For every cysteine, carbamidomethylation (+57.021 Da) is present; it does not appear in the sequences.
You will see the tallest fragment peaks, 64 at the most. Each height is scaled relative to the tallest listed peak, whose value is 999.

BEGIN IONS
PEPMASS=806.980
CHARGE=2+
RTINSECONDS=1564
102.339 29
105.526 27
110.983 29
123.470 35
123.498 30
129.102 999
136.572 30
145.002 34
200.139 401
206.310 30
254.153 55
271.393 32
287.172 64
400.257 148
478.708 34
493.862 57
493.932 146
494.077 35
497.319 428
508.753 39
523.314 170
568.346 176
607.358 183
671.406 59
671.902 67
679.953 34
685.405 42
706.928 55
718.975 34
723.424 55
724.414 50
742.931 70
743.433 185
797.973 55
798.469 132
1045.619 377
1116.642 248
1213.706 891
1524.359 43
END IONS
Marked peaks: y1-H2O+ at 129.102 | internal AK at 200.139 | b3-H2O+ at 254.153 | internal SAK at 287.172 | b4+ at 400.257 | y4+ at 497.319 | y9++ at 523.314 | b6+ at 568.346 | b12++ at 607.358 | y12++ at 671.406 | y12++ 13C at 671.902 | b13++ at 685.405 | y13++ at 706.928 | y6+ at 723.424 | precursor-H2O++ at 797.973 | precursor-NH3++ at 798.469 | y9+ at 1045.619 | b11+ at 1116.642 | b12+ at 1213.706
Ranked matches:
1. LSAKPAPPKPEPRPK - 0.90
2. LSAKPAPPKPEPKPR - 0.10
Modified residues: none | Molecular formula: C74H125N21O19 | Backbone bonds with an ion: 8 of 14 | Protein's organism: Homo sapiens | Precursor neutral mass: 1611.945 Da

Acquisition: The origin of the sample is Homo sapiens. Secretome and extracellular vesicle proteins from AML blast cultures were analysed by LC-MS/MS on a Q Exactive. Sample details: clinical group: acute myeloid leukemia; method: Q Exactive LC-MS/MS. Proteins were cut into peptides with trypsin. The fragmentation method was HCD.